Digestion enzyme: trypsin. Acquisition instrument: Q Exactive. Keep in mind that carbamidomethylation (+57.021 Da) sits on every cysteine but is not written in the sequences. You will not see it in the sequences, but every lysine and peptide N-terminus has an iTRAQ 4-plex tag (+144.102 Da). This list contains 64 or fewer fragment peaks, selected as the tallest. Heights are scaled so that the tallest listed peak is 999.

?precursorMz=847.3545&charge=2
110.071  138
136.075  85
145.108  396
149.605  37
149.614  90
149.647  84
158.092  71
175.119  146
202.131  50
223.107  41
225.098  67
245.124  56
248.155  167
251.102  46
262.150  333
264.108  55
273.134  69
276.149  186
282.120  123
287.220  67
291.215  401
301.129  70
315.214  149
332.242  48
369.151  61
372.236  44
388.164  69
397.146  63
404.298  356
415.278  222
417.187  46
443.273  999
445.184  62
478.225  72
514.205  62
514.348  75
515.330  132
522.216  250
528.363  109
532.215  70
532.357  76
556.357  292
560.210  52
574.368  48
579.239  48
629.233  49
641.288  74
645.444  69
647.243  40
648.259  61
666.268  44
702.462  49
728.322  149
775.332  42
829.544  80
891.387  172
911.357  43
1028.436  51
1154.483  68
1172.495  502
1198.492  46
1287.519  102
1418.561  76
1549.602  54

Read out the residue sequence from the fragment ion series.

From precursor m/z 847.3545 and charge 2+, the neutral mass comes to 1692.694 Da.

Reading from the C-terminal end, the y series starts at water plus a proton (19.018):
y1 175.119: +156.101 = R
y2 262.150: +87.031 = S
y4 478.225: +216.075 = possibly D + T, or E + S (order not shown)
y5 641.288: +163.063 = Y
y6 728.322: +87.034 = S
y7 891.387: +163.065 = Y
y8 1028.436: +137.049 = H
y10 1172.495: +144.059 = possibly G + S (order not shown)
y11 1287.519: +115.024 = perhaps D
y12 1418.561: +131.042 = M
Last y ion to MH+: 275.14 = M with the terminal +144.10

Here is the b series, read from the N-terminus and starting from a proton (1.007):
b1 276.149: +275.142 = M with the terminal +144.10
b3 522.216: +246.067 = possibly D + M (order not shown)
b4 579.239: +57.023 = G
b5 666.268: +87.029 = S

These steps get as far as MM[gap 115.024]GSHYSY[gap 216.075]SR, leaving the gaps open.

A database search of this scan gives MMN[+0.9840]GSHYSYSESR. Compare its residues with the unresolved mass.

N[+0.9840] accounts for the 115.024 gap (calc. 115.027).
SE accounts for the 216.075 gap (calc. 216.075).
Its calculated mass is 1692.699 Da, and the precursor gives 1692.694.

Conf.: very strong
Interpreted peaks: 1172.495 -> y10; 145.108 -> whole tag; 262.150 -> y2; 522.216 -> b3; 276.149 -> b1; 891.387 -> y7; 248.155 -> a1; 728.322 -> y6; 175.119 -> y1; 110.071 -> immonium H; 282.120 -> int. GSH; 1287.519 -> y11; 136.075 -> immonium Y; 1418.561 -> y12; 641.288 -> y5; 478.225 -> y4; 158.092 -> y1-NH3; 388.164 -> int. SHY; 1154.483 -> y10-H2O; 397.146 -> int. N[+0.9840]GSH; 445.184 -> int. GSHY; 648.259 -> b5-H2O; 245.124 -> y2-NH3; 264.108 -> int. GSH-H2O; 1028.436 -> y8; 579.239 -> b4; 666.268 -> b5